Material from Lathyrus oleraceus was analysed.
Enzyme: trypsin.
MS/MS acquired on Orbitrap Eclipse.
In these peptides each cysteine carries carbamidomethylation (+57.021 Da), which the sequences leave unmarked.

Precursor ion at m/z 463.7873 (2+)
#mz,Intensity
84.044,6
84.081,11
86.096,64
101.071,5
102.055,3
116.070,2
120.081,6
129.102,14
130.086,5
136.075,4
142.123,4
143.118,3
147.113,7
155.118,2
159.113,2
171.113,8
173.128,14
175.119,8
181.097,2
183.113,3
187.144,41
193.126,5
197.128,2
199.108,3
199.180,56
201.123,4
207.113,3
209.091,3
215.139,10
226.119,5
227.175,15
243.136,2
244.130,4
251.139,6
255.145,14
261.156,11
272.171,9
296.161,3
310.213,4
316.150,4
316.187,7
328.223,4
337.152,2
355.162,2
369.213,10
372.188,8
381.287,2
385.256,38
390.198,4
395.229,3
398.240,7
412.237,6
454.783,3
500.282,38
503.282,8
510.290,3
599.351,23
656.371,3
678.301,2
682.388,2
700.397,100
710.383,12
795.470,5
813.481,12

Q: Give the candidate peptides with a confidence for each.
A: LLTVDLPR
Confidence: very high
Not ruled out: none

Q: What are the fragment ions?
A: Imm-L/I at 86.096 | internal TV-28 at 173.128 | y1 at 175.119 | internal TV-18 at 183.113 | internal LT-28 at 187.144 | internal LT-18 at 197.128 | a2 at 199.180 | internal TV at 201.123 | internal LT at 215.139 | b2 at 227.175 | y2-17 at 255.145 | y2 at 272.171 | b3-18 at 310.213 | internal TVD at 316.150 | b3 at 328.223 | y3 at 385.256 | y7-18^2 at 398.240 | precursor-18^2 at 454.783 | y4 at 500.282 | y5 at 599.351 | y6-18 at 682.388 | y6 at 700.397 | y7-18 at 795.470 | y7 at 813.481

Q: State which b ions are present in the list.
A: b2 and b3.

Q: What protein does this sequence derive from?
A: Uncharacterized protein (KIW84_073991, A0A9D4VRH8, Pisum sativum), residues 358 to 365; the same sequence is also encoded elsewhere (other genes: 6).

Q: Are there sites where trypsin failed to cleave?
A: None were missed.